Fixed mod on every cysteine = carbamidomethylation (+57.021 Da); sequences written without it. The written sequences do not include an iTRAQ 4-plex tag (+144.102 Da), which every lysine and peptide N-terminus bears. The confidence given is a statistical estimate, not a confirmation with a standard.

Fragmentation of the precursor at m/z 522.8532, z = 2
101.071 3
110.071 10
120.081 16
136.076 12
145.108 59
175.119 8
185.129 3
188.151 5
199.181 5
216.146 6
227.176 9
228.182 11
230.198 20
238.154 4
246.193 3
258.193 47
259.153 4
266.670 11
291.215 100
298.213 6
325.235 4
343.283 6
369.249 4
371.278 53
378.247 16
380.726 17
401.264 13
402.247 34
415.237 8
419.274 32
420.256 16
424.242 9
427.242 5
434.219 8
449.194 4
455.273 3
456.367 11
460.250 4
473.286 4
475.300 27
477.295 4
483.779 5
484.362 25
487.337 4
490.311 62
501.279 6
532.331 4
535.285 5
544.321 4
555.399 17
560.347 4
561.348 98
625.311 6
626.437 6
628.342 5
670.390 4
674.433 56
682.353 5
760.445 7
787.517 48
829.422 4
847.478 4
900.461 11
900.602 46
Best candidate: LLIAAQK
Chance of being right: 99%
Modified residues: only the fixed ones
Chemical formula: C43[13C]6H89N11[15N]2O11
Calculated mass: 1043.6947 Da
Intensity explained: 69%
Identified fragments:
- 291.215: y1
- 561.348: y4
- 490.311: y3
- 145.108: whole tag
- 674.433: y5
- 371.278: b2
- 787.517: y6
- 258.193: b1
- 402.247: y2-NH3
- 419.274: y2
- 484.362: b3
- 230.198: a1
- 555.399: b4
- 401.264: y2-H2O
- 456.367: a3
- 227.176: LI internal
- 626.437: b5
- 343.283: a2
- 298.213: LIA internal
- 199.181: LI-CO internal
- 544.321: y4-NH3
- 369.249: LIAA internal
- 473.286: y3-NH3
- 101.071: immonium Q
- 185.129: IA internal

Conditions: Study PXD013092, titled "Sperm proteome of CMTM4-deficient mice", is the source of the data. The sample comes from Mus musculus. Sample conditions: material: sperm; itraq mix: Cmtm4 knockout and wild type. Proteolysis: trypsin. Note that the instrument was Q Exactive.